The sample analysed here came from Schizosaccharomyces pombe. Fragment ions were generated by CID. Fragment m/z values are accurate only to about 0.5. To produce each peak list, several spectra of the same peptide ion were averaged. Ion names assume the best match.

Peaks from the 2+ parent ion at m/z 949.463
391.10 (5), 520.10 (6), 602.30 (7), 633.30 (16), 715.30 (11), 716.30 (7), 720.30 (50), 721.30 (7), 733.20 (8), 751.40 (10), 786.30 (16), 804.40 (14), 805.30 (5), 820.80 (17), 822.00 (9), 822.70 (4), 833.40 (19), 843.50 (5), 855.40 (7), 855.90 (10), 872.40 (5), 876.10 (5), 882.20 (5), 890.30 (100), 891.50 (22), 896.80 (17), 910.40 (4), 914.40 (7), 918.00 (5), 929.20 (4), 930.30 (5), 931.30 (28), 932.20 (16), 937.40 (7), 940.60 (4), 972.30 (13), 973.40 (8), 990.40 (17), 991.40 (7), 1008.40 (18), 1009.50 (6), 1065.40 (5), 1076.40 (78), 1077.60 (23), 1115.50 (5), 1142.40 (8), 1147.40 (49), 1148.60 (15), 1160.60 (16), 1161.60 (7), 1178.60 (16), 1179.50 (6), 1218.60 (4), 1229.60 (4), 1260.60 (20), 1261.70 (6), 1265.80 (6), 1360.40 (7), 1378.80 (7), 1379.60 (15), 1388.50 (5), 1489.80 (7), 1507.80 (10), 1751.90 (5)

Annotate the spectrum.
391.10 (y3), 520.10 (y4), 633.30 (y5), 720.30 (y6), 833.40 (y7), 890.30 (y8), 1076.40 (y9), 1147.40 (y10), 1260.60 (y11), 855.90 (y15^2+), 751.40 (b7), 1008.40 (b9), 1065.40 (b10), 1178.60 (b11), 1378.80 (b13), 1507.80 (b14), 1751.90 (b16), 872.40 (y8-18), 733.20 (b7-18), 804.40 (b8-18), 990.40 (b9-18), 1160.60 (b11-18), 1489.80 (b14-18), 940.60 (parent-18^2+), 721.30 (y6 iso1), 1009.50 (b9 iso1), 1077.60 (y9 iso1), 1148.60 (y10 iso1), 1179.50 (b11 iso1), 1261.70 (y11 iso1)

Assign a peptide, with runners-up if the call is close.
STFSSQLAWGLSLEEDK - 99%

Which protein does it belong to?
Cytosolic Fe-S cluster assembly factor nbp35 (nbp35, O94442), residues 75 to 91.

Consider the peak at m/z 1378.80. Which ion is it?
Ion b13 is the peak at m/z 1378.80: the first 13 residues (STFSSQLAWGLSL), charge 1+.

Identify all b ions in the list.
b7, b9, b10, b11, b13, b14 and b16.

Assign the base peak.
At m/z 890.30: y8, corresponding to the last 8 residues (GLSLEEDK), charge 1+.